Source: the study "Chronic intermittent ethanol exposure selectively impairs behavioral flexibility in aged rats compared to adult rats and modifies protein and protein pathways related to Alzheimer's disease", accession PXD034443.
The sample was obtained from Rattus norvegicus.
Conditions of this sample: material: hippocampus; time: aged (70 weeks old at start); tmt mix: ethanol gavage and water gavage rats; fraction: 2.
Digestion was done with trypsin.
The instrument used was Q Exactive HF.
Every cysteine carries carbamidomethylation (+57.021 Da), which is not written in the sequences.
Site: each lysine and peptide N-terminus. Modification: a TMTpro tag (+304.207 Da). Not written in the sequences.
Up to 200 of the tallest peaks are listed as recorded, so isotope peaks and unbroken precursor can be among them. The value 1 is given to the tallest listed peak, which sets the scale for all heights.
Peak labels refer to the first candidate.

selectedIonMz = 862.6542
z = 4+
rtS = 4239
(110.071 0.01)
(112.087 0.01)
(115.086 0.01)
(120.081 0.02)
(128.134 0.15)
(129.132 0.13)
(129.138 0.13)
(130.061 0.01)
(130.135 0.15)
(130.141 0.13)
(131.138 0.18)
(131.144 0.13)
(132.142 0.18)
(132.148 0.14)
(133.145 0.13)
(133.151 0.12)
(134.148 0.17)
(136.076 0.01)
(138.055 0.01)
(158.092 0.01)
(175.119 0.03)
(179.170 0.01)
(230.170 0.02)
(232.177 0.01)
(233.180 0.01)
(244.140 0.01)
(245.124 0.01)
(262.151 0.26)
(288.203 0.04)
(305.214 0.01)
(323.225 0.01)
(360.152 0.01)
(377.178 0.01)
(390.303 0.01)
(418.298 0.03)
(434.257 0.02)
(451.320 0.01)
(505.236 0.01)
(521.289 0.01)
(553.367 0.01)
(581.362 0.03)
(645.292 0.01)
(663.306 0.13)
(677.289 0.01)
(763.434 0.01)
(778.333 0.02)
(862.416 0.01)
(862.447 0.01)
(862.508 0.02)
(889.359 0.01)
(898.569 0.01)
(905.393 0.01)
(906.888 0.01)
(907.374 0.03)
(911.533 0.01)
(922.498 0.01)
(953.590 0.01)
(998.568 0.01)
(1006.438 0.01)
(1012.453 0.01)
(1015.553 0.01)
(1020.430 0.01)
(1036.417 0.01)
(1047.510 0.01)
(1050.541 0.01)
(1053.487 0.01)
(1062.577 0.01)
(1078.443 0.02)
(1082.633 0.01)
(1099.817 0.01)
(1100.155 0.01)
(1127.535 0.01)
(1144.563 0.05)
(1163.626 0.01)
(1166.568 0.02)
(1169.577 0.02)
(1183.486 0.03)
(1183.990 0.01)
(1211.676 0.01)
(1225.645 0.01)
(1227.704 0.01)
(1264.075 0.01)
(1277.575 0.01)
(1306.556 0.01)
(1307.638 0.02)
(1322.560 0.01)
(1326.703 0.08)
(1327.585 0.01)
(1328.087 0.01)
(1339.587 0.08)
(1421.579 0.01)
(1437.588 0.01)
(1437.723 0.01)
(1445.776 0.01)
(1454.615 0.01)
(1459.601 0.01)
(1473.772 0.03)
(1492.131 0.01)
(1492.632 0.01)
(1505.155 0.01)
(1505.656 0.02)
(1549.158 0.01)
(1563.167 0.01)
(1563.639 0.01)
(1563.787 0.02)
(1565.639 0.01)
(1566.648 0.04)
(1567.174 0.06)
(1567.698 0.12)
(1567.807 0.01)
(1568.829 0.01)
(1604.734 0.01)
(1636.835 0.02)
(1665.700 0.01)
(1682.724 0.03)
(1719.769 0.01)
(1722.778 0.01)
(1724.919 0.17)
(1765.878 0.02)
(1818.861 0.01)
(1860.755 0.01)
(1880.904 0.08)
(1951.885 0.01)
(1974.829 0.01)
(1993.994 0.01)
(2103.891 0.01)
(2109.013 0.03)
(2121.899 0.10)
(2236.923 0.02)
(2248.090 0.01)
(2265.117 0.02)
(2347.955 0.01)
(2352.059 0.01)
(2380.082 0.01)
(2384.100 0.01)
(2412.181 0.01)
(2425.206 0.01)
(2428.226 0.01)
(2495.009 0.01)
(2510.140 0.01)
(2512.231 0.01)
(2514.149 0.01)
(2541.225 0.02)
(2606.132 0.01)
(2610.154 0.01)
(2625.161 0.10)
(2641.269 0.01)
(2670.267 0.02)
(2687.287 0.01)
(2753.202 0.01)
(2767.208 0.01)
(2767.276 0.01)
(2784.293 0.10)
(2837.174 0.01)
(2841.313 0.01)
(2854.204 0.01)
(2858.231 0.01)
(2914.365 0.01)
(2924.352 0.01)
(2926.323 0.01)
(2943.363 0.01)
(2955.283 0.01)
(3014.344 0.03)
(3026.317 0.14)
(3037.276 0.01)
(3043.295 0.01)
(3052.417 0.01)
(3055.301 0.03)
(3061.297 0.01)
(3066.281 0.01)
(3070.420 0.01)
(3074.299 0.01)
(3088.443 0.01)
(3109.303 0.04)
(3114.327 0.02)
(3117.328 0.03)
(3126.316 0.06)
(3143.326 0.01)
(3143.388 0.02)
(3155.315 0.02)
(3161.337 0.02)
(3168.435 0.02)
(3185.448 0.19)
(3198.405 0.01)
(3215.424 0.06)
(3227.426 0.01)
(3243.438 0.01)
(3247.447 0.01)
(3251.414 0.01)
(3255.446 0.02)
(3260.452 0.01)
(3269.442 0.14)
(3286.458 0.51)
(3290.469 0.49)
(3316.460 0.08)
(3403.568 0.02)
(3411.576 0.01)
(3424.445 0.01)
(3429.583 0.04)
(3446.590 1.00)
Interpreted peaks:
ion	m/z
y(1)+ +R	175.119
y(2)+ +S	262.151
y(3)+ +D	377.178
y(4)+ +Q	505.236
y(6)+ +GT	663.306
y(7)+ +N[Deamidated]	778.333
y(8)+ +E	907.374
y(9)+ +E	1036.417
y(10)+ +F	1183.486
y(11)+ +R	1339.587
y(12)+ +D	1454.615
y(13)+ +L	1567.698
y(14)+ +D	1682.724
y(16)+ +YE	1974.829
y(17)+ +F	2121.899
y(18)+ +D	2236.923
y(20)+ +EE	2495.009
y(22)+ +SK	3014.344
b(1)+ +E	434.257
b(2)+ +S	521.289
b(3)+ +K	953.590
b(4)+ +E	1082.633
b(5)+ +E	1211.676
b(6)+ +D	1326.703
b(7)+ +F	1473.772
b(8)+ +Y	1636.835
b(9)+ +E	1765.878
b(10)+ +D	1880.904
b(11)+ +L	1993.994
b(12)+ +D	2109.013
b(13)+ +R	2265.117
b(14)+ +F	2412.181
b(15)+ +E	2541.225
b(16)+ +E	2670.267
b(19)+ +N[Deamidated]GT	2943.363
y(1)-NH3+	158.092
y(2)-H2O+	244.140
y(2)-NH3+	245.124
y(3)-NH3+	360.152
y(6)-H2O+	645.292
y(8)-H2O+	889.359
y(11)-NH3+	1322.560
y(12)-NH3+	1437.588
y(14)-NH3+	1665.700
y(17)-H2O+	2103.891
y(19)-H2O+	2347.955
b(13)-NH3+	2248.090
b(17)-H2O+	2767.276
b(19)-NH3+	2926.323
b(21)-H2O+	3168.435
b(22)-H2O+	3255.446
a(7)+	1445.776
immonium R-NH3	112.087
immonium F	120.081
immonium Y	136.076
cleaved tag	305.214
reporter	128.134
reporter	129.132
reporter	129.138
reporter	130.135
reporter	130.141
reporter	131.138
reporter	131.144
reporter	132.142
reporter	132.148
reporter	133.145
reporter	133.151
reporter	134.148
Interpretation: ESKEEDFYEDLDRFEEN[Deamidated]GTQDSR
Certainty: 99%
Runners-up: -
PTMs: deamidation on N17; Monoisotopic mass: 3446.5883 Da; Mass error: -0.2 ppm; Intensity explained: 43%; Bonds covered: 21 of 22; From protein: Guanylate cyclase soluble subunit beta-1 (Gucy1b1, P20595); Taxon: Rattus norvegicus